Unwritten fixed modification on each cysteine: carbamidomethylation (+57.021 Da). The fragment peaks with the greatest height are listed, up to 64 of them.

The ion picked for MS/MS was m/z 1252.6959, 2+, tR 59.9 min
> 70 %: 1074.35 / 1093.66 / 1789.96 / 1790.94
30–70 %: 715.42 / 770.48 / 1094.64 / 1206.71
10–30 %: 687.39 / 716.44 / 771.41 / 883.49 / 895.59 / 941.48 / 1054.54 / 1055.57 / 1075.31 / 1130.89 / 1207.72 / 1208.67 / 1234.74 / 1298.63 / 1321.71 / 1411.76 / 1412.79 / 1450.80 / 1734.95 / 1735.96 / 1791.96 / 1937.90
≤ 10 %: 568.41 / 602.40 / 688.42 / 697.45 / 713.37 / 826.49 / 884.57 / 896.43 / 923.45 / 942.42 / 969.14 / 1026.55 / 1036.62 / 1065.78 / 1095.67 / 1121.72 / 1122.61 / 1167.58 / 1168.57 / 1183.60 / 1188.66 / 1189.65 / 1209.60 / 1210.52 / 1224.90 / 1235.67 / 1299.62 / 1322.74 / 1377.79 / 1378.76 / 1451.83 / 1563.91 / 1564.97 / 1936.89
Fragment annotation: 568.41 is b5 | 687.39 is a6 | 697.45 is b6-18 | 713.37 is y6 | 715.42 is b6 | 716.44 is b6 isotope | 770.48 is y7 | 771.41 is y7 isotope | 883.49 is y8 | 884.57 is y8 isotope | 895.59 is y16^2+ | 923.45 is b8-18 | 941.48 is b8 | 942.42 is b8 isotope | 969.14 is y17^2+ | 1026.55 is a9 | 1036.62 is b9-18 | 1054.54 is b9 | 1055.57 is b9 isotope | 1074.35 is y19^2+ | 1093.66 is y10 | 1094.64 is y10 isotope | 1121.72 is y20-18^2+ | 1130.89 is y20^2+ | 1183.60 is b10 | 1188.66 is y11-18 | 1206.71 is y11 | 1207.72 is y11 isotope | 1298.63 is b11 | 1299.62 is b11 isotope | 1321.71 is y12 | 1322.74 is y12 isotope | 1411.76 is b12 | 1412.79 is b12 isotope | 1450.80 is y13 | 1451.83 is y13 isotope | 1563.91 is y14 | 1564.97 is y14 isotope | 1734.95 is b15 | 1735.96 is b15 isotope | 1789.96 is y16 | 1790.94 is y16 isotope | 1936.89 is y17 | 1937.90 is y17 isotope
Best candidate: PFLPLFPELEDLPLLGPEQLAR
Est. probability: 0.99
Modifications: none
Calculated mass: 2503.3726 Da

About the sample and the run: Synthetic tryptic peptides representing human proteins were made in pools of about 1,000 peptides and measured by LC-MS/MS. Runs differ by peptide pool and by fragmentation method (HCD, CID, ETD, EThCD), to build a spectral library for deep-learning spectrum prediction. Recorded for this sample: run type: standard; material: synthetic tryptic peptide pool. How were the spectra acquired? On Orbitrap Fusion ETD, using CID. Low-resolution MS/MS; allow 0.5 m/z on fragment masses. These are synthetic peptides, not a digest.